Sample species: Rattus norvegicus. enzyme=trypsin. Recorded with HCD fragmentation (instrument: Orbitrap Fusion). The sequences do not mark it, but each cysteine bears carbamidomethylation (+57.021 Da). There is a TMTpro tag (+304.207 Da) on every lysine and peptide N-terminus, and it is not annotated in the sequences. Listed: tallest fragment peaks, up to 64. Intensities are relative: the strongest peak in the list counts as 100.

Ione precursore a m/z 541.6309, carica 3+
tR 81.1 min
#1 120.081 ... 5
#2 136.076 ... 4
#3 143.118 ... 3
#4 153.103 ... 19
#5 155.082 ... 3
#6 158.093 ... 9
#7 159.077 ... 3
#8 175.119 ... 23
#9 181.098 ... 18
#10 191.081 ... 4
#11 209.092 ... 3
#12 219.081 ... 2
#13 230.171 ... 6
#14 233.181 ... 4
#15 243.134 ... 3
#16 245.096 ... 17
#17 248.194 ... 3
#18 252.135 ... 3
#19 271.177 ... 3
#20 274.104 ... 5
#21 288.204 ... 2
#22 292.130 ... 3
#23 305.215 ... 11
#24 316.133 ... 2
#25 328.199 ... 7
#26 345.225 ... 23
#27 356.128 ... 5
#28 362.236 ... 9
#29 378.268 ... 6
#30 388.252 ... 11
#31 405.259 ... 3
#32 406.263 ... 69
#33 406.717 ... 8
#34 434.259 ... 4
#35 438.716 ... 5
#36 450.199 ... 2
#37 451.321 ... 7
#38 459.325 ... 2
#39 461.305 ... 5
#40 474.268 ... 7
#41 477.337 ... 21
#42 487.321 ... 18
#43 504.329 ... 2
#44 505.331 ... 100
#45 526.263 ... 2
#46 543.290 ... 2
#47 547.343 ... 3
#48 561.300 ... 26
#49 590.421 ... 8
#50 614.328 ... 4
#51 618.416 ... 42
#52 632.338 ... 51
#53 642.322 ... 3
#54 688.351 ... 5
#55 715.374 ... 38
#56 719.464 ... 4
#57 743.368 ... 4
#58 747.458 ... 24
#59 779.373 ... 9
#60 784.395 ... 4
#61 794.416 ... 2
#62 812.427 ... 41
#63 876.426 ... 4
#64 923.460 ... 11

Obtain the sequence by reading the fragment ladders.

The precursor appears at m/z 541.6309 with charge 3+; its neutral mass is 1621.871 Da.

Reading the y ions from the C-terminus, with water plus a proton (19.018) as the start:
y1 175.119: +156.101 = R
y2 288.204: +113.085 = L/I
y3 345.225: +57.021 = G
y4 474.268: +129.043 = E
y5 561.300: +87.032 = S
y6 632.338: +71.038 = A
y7 779.373: +147.035 = M(+15.99)
y8 876.426: +97.053 = P
Beyond the last y ion, up to the whole peptide (MH+): 746.45 = residues left unassigned

The b ladder begins at 1.007 (a proton) and is read from the N-terminus:
b1 406.263: +405.256 = T with the terminal +304.21
b2 505.331: +99.068 = V
b3 618.416: +113.085 = L/I
b4 747.458: +129.042 = E

The matched peptide reads TVIEPM[Oxidation]ASEGLR and has a calculated mass of 1621.867 Da. The masses do not tell L from I, so that choice is not read from the ladders.

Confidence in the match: 0.99
What each peak is: y1-NH3+ at 158.093; int. AS at 159.077; y1+ at 175.119; int. M[Oxidation]A at 219.081; int. IE at 243.134; int. PM[Oxidation] at 245.096; y2-NH3+ at 271.177; int. SEG at 274.104; y2+ at 288.204; cleaved tag at 305.215; int. PM[Oxidation]A at 316.133; y3-NH3+ at 328.199; y3+ at 345.225; a1+ at 378.268; b1+ at 406.263; y8-CH4SO++ at 406.717; y8++ at 438.716; y4+ at 474.268; a2+ at 477.337; b2-H2O+ at 487.321; b2+ at 505.331; y5-H2O+ at 543.290; y5+ at 561.300; a3+ at 590.421; y6-H2O+ at 614.328; b3+ at 618.416; y6+ at 632.338; y7-CH4SO+ at 715.374; a4+ at 719.464; b4+ at 747.458; y7+ at 779.373; y8-CH4SO+ at 812.427; y8+ at 876.426